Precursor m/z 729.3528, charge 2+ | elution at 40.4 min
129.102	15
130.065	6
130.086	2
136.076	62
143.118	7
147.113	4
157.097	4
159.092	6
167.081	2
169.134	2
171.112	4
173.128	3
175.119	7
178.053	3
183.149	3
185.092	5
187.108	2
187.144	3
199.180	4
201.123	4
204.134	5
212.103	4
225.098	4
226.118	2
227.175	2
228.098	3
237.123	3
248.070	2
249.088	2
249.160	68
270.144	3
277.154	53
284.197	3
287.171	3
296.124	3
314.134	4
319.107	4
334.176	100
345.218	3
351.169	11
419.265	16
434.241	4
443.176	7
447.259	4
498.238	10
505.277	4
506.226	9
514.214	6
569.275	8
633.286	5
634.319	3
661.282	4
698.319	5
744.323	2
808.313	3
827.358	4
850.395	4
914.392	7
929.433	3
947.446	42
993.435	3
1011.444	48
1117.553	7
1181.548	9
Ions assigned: 334.176 b3 | 249.160 a2 | 136.076 Y immonium | 277.154 b2 | 1011.444 y9 | 947.446 y9-CH4SO | 419.265 a4 | 129.102 y1-H2O | 351.169 y3 | 498.238 y4 | 506.226 y9++ | 1181.548 y11 | 569.275 y5 | 914.392 y8 | 1117.553 y11-CH4SO | 443.176 PSEE internal | 143.118 LG-CO internal | 514.214 PSEEA internal | 698.319 y6 | 185.092 PS internal | 204.134 y2 | 147.113 y1 | 505.277 y5-CH4SO | 661.282 PSEEAF internal | 850.395 y8-CH4SO | 827.358 y7 | 314.134 PSE internal | 157.097 PS-CO internal | 447.259 b4 | 434.241 y4-CH4SO | 171.112 LG internal | 287.171 y3-CH4SO | 634.319 y6-CH4SO | 296.124 PSE-H2O internal | 284.197 LGL internal | 993.435 y9-H2O | 167.081 PS-H2O internal | 130.086 y1-NH3 | 187.108 y2-NH3
Candidate sequences: {"YLGLPSEEAFM(ox)GK": "99%"}
Elemental formula: C66H100N14O21S; Calculated monoisotopic mass: 1456.6908 Da; Share of listed intensity explained: 87%; Bond coverage: 11 of 12; Neutral mass: 1456.691 Da; Stretches of unproven order: Y1-L2

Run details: The enzyme used for digestion was trypsin. Mass spectrometer: Orbitrap Fusion Lumos. Fragmentation method: HCD.